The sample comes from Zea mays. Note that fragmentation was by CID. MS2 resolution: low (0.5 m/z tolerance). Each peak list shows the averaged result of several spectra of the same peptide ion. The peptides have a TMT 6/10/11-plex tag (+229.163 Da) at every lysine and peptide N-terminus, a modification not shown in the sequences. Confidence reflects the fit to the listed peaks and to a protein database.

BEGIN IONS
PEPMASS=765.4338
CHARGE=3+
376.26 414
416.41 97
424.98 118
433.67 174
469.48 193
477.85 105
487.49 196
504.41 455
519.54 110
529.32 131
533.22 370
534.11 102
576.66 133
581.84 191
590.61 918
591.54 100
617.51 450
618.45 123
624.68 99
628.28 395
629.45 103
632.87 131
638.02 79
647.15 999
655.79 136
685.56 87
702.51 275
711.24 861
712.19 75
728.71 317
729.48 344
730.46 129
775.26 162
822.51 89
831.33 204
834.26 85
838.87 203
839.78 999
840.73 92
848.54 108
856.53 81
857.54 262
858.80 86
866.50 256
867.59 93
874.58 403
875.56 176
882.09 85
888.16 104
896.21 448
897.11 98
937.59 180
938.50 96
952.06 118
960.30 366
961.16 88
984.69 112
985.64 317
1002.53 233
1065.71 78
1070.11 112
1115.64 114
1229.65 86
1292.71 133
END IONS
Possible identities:
1. GEIVTHAQNLQQELQK [very strong]
Formula: C94[13C]8H170N26[15N]2O31 | Bonds covered: 13 of 15
Fragment annotation:
| m/z | ion |
|---|---|
| 376.26 | y1 |
| 416.41 | b2 |
| 469.48 | b7++ |
| 504.41 | y2 |
| 529.32 | b3 |
| 533.22 | b8++ |
| 590.61 | b9++ |
| 617.51 | y3 |
| 618.45 | y3 iso1 |
| 638.02 | b10-H2O++ |
| 647.15 | b10++ |
| 711.24 | b11++ |
| 729.48 | b5 |
| 730.46 | b5 iso1 |
| 834.26 | y12++ |
| 839.78 | b13++ |
| 848.54 | b6-H2O |
| 856.53 | y5-H2O |
| 857.54 | y5-NH3 |
| 866.50 | b6 |
| 867.59 | b6 iso1 |
| 874.58 | y5 |
| 875.56 | y5 iso1 |
| 896.21 | b14++ |
| 937.59 | b7 |
| 938.50 | b7 iso1 |
| 960.30 | b15++ |
| 985.64 | y6-NH3 |
| 1002.53 | y6 |
| 1065.71 | b8 |
| 1115.64 | y7 |
| 1229.65 | y8 |
| 1292.71 | b10 |